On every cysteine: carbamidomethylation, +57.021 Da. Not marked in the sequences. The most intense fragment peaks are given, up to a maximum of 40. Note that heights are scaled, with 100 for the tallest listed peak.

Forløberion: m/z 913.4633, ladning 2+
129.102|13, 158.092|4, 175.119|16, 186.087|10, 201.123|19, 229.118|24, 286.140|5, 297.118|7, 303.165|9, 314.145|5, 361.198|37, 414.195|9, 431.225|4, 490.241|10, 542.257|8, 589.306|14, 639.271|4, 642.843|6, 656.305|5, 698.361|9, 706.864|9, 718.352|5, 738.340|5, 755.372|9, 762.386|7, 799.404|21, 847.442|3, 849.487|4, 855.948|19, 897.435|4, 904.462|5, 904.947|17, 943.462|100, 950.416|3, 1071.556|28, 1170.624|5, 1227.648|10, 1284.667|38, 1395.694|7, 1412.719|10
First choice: DLGQQGGVKPQEVEWR (high, 99%)
Mass error: +0.1 ppm
Intensity explained: 92%
Assigned peaks:
- 158.09: y1-NH3
- 175.12: y1
- 186.09: GQ internal
- 201.12: a2
- 229.12: b2
- 286.14: b3
- 314.15: GQQ internal
- 361.20: y2
- 414.20: b4
- 490.24: y3
- 542.26: b5
- 589.31: y4
- 639.27: b7-NH3
- 642.84: y11^2
- 656.31: b7
- 698.36: y12-NH3^2
- 706.86: y12^2
- 718.35: y5
- 738.34: b8-NH3
- 755.37: b8
- 762.39: y13-NH3^2
- 799.40: y14^2
- 847.44: y15-NH3^2
- 855.95: y15^2
- 904.46: p-H2O^2
- 904.95: p-NH3^2
- 943.46: y7
- 1071.56: y8
- 1170.62: y9
- 1227.65: y10
- 1284.67: y11
- 1395.69: y12-NH3
- 1412.72: y12

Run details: The protease here was trypsin. MS2 spectra: HCD, acquired on Q Exactive.